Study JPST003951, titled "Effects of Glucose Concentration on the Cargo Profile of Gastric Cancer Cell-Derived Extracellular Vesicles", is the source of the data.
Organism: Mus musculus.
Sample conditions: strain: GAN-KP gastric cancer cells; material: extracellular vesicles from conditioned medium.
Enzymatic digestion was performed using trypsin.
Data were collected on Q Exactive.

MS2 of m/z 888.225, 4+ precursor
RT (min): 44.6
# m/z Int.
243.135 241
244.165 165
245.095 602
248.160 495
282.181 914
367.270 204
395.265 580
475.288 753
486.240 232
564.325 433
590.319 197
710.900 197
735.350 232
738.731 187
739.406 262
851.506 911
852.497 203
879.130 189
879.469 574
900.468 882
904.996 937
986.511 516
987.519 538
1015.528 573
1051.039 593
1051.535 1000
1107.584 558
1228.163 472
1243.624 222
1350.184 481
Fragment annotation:
m/z 243.135: int LE
m/z 245.095: int PM(+15.99)
m/z 248.160: y2+
m/z 282.181: b3+
m/z 367.270: a4+
m/z 395.265: b4+
m/z 475.288: y4+
m/z 486.240: int QPM(+15.99)L
m/z 564.325: y10++
m/z 590.319: y5+
m/z 710.900: y12++
m/z 738.731: y19+++
m/z 851.506: b8+
m/z 900.468: y23+++
m/z 904.996: y16++
m/z 986.511: y17++
m/z 987.519: b26+++
m/z 1051.039: y18++
m/z 1051.535: y18++ isotope
m/z 1107.584: y19++
m/z 1228.163: y21++
m/z 1350.184: y23++
Candidate: IPALLNTQPM(+15.99)LQLEYTATDRHPQALKDVQTK
Confidence: high, 90%
PTMs: oxidation on M10
Bond coverage: 13 of 30
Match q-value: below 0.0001
Source protein: Fatty acid synthase (Fasn, P19096)
Species: Mus musculus
Neutral mass: 3548.871 Da
Order not fixed by the main ion series: I1-A3, L5-Q8, P9-M10, L11-Q12, T16-D19, R20-H21, P22-K26, V28-Q29, T30-K31